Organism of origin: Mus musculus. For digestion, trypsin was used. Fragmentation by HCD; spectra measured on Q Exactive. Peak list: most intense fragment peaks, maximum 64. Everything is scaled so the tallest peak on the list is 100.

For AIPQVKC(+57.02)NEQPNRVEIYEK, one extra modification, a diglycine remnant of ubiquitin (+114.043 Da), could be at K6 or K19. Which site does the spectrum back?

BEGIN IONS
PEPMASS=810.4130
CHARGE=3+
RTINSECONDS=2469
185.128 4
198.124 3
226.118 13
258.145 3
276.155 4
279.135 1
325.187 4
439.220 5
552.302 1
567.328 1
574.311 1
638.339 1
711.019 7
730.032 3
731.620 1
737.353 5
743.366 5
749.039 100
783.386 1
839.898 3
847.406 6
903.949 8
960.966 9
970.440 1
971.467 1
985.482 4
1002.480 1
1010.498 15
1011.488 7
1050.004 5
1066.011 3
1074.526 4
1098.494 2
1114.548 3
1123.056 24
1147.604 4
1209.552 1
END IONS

y2+ at 276.155, y13++ at 839.898 and y9+ at 1147.604: consistent with K6, not with K19. Site = K6; peptide = AIPQVK(+114.04)C(+57.02)NEQPNRVEIYEK.

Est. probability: 99%
Identified fragments: b2+ = 185.13 | y2-H2O+ = 258.15 | y2+ = 276.16 | internal PQV = 325.19 | y3+ = 439.22 | y4+ = 552.30 | internal PQVK(+114.04) = 567.33 | y9++ = 574.31 | y10++ = 638.34 | y17+++ = 749.04 | y13++ = 839.90 | y14++ = 960.97 | y15++ = 1010.50 | y16-NH3++ = 1066.01 | y16++ = 1074.53 | y17-NH3++ = 1114.55 | y17++ = 1123.06 | y9+ = 1147.60